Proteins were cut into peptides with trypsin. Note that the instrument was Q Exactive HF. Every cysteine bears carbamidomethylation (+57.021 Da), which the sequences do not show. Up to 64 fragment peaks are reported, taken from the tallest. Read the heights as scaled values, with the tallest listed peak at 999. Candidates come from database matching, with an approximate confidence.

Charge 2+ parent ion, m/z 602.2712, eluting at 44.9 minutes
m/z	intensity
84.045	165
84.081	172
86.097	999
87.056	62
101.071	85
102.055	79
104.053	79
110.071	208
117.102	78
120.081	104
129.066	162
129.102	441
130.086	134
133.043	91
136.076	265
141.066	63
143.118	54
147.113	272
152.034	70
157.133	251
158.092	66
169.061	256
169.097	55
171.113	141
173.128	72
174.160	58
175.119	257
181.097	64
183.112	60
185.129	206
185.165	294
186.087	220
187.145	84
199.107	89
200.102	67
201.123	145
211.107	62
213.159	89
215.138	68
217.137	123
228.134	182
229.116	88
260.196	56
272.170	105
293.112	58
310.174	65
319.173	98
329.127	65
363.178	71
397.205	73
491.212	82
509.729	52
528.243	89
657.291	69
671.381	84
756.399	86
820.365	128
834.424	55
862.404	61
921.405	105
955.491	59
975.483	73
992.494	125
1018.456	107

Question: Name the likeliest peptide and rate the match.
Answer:
1. GQPTYEMSYK, 99%

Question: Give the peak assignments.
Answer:
84.045 immonium E-H2O
84.081 immonium K-NH3
101.071 immonium Q
102.055 immonium E
104.053 immonium M
129.102 y1-H2O
130.086 y1-NH3
136.076 immonium Y
147.113 y1
158.092 a2
169.061 b2-NH3
186.087 b2
310.174 y2
397.205 y3
491.212 internal-PTYE
509.729 y8²⁺
528.243 y4
657.291 y5
820.365 y6
921.405 y7
1018.456 y8

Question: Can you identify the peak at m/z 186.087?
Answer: m/z 186.087 is labelled b2, which refers to the first 2 residues (GQ), charge 1+.